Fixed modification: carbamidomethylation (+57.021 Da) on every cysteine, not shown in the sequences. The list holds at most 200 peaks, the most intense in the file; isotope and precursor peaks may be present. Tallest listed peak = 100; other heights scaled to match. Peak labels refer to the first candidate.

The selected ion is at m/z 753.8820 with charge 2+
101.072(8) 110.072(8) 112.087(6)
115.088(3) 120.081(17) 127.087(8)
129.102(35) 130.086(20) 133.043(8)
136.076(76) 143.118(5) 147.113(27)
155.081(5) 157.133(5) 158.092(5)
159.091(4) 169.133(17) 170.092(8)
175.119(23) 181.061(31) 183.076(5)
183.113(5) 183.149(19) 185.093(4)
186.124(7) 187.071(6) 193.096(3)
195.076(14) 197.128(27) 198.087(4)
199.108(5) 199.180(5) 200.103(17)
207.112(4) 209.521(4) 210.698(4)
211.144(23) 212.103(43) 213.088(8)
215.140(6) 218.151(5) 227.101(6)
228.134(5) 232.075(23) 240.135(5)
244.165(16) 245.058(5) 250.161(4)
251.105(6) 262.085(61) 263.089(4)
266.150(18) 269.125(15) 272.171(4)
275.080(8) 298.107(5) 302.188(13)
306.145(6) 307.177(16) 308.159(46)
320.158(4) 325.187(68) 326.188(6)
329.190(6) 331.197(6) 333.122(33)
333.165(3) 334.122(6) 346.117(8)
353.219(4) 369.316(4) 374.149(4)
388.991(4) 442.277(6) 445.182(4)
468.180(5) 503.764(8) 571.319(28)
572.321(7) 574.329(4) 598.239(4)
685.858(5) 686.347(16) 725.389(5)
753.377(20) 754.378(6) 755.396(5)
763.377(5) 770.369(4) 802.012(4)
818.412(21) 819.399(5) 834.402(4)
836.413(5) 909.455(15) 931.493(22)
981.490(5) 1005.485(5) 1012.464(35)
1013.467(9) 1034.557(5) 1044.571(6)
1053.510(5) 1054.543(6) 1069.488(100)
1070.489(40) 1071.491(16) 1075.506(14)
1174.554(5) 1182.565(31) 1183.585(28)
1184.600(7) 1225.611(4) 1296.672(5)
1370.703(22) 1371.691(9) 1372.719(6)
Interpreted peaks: {"175.119": "y1 +R", "272.171": "y2 +P", "329.190": "y3 +G", "442.277": "y4 +L", "571.319": "y5 +E", "686.347": "y6 +D", "1012.464": "y9 +PND", "1069.488": "y10 +G", "1182.565": "y11 +I", "212.103": "b2 +NP", "325.187": "b3 +L", "158.092": "y1-NH3", "195.076": "b2-NH3", "307.177": "b3-H2O", "308.159": "b3-NH3", "574.329": "b6-H2O", "269.125": "internal GPN", "112.087": "immonium R-NH3", "326.188": "b3 iso1", "572.321": "y5 iso1", "1013.467": "y9 iso1", "1070.489": "y10 iso1", "1071.491": "y10 iso2"}
Shortlist:
1) NPLIGPNDDELGPR (99%)
Mods: none
Chemical formula: C64H103N19O23
Calculated mass: 1505.7474 Da
Error: +1.3 ppm
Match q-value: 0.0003
Protein match: purine-nucleoside phosphorylase (PTTT1_LOCUS35657, A0A8J9SDN3)
Position in protein: 123-136
Stretches of unproven order: N1-P2, P6-D8

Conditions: The sample comes from Phaeodactylum tricornutum. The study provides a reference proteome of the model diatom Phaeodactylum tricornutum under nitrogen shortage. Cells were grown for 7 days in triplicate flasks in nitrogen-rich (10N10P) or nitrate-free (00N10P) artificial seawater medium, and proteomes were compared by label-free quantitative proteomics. Experimental condition: strain: Pt1 CCMP2561; material: cells; time: 7 days. Enzymatic digestion was performed using trypsin. The instrument in this experiment was Q Exactive HF; ions were fragmented by HCD.